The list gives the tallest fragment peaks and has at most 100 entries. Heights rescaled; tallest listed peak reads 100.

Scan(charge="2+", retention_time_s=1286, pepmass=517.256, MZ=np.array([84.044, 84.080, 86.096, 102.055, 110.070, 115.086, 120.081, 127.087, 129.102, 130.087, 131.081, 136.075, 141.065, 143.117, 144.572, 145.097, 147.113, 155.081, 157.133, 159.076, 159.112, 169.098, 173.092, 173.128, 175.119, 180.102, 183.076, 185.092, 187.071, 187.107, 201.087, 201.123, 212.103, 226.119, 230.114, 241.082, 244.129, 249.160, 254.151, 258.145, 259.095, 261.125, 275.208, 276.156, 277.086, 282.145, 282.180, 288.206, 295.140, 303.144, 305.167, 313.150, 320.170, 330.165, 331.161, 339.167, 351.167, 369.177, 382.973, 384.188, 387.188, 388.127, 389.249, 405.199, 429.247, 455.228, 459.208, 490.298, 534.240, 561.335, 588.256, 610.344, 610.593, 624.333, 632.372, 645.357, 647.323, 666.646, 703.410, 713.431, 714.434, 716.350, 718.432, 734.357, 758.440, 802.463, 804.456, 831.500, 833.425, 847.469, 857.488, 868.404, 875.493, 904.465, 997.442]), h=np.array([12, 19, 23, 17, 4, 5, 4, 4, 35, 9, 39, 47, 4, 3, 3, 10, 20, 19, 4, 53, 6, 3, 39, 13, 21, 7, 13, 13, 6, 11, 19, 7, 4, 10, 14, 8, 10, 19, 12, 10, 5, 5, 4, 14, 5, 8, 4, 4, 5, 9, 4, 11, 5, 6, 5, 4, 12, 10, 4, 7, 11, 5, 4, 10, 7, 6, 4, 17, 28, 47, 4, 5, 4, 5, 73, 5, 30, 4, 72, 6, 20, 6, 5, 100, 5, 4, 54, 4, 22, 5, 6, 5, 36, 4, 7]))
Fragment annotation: {"147.113": "y1", "276.156": "y2", "405.199": "y3", "534.240": "y4", "647.323": "y5", "734.357": "y6", "833.425": "y7", "904.465": "y8", "201.087": "b2", "387.188": "b4", "129.102": "y1-H2O", "130.087": "y1-NH3", "258.145": "y2-H2O", "716.350": "y6-H2O", "183.076": "b2-H2O", "282.145": "b3-H2O", "369.177": "b4-H2O", "102.055": "a1", "173.092": "a2", "330.165": "internal SLE", "459.208": "internal SLEE", "84.044": "imm. E-H2O", "84.080": "imm. K-NH3", "86.096": "imm. L/I"}
Candidate sequences:
1. EAVSLEEEK: 99%
Mods: none
Calculated mass: 1032.4975 Da
Backbone bonds with an ion: 8 of 8
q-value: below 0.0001
Source protein: U5 snRNP-associated subunit, putative (TGME49_205220, S8F2L2)

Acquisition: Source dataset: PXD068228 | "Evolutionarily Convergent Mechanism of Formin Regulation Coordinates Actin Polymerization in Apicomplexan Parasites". The material is from Toxoplasma gondii ME49. Sample conditions: strain: ME49; extract: in-gel tryptic digest. The sample was digested using trypsin. Instrument for these spectra: Orbitrap Eclipse.